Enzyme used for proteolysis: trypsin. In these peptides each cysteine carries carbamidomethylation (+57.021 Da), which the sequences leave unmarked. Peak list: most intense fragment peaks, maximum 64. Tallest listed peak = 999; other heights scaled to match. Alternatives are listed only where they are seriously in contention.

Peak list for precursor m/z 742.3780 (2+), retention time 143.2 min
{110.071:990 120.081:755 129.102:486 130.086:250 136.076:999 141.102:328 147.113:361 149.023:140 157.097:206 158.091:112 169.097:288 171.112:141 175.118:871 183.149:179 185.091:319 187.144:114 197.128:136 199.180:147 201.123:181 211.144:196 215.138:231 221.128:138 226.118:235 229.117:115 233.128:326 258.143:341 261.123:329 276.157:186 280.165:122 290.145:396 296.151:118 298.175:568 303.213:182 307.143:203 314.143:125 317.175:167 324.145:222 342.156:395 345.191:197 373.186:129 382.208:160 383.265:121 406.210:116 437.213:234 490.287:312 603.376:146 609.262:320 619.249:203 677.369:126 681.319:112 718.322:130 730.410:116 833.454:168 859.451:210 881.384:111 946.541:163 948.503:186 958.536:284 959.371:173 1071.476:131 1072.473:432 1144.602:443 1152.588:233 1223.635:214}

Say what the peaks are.
imm. F 120.081, y1-18 129.102, y1-17 130.086, imm. Y 136.076, y1 147.113, internal-PAG 226.118, a2 233.128, y2-18 258.143, b2 261.123, y2 276.157, internal-PAGF 373.186, y4 490.287, y5 603.376, b8 881.384, y8 948.503, y10 1152.588, y11 1223.635

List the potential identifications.
1. YPAGFMDVITIEK: 0.99

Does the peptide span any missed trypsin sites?
No missed sites.

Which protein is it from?
40S ribosomal protein S4 (G4VS96), residues 83 to 95 (other genes whose proteins hold it: 1).

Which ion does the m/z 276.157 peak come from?
m/z 276.157 corresponds to y2, i.e. the last 2 residues (EK), charge 1+.